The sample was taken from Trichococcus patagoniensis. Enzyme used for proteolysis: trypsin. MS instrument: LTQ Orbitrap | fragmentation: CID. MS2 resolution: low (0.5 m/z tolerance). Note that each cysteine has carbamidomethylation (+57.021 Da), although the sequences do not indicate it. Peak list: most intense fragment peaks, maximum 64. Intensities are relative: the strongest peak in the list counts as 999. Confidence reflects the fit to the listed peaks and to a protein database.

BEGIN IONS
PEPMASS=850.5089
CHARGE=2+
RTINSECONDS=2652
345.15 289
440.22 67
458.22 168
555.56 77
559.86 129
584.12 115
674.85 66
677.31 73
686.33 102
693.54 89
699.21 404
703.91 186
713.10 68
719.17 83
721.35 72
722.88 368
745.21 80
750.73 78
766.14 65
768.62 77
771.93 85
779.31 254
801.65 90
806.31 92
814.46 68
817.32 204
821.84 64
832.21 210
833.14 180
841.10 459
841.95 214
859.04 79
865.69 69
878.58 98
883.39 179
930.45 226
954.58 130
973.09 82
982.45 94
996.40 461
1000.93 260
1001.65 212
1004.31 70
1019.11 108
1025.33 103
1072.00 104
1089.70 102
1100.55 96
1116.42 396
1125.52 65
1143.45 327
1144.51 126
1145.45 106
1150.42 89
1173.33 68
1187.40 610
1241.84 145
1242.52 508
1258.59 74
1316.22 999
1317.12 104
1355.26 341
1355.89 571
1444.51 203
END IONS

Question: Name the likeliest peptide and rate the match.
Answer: AAIKEADALLFVLPTK
Probability: 0.99

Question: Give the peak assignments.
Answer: 1187.40 = y11, 1242.52 = b12, 996.40 = b10, 841.10 = precursor-18^2, 699.21 = b7, 1116.42 = y10, 722.88 = y13^2, 1143.45 = b11, 345.15 = y3, 779.31 = y14^2, 930.45 = y8, 1001.65 = y9, 817.32 = y7, 1444.51 = y13, 883.39 = b9, 458.22 = y4, 1144.51 = b11 M+1, 584.12 = b6, 686.33 = y6-18, 440.22 = y4-18, 1125.52 = b11-18

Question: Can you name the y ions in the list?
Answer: y3, y4, y7, y8, y9, y10, y11, y13 and y14.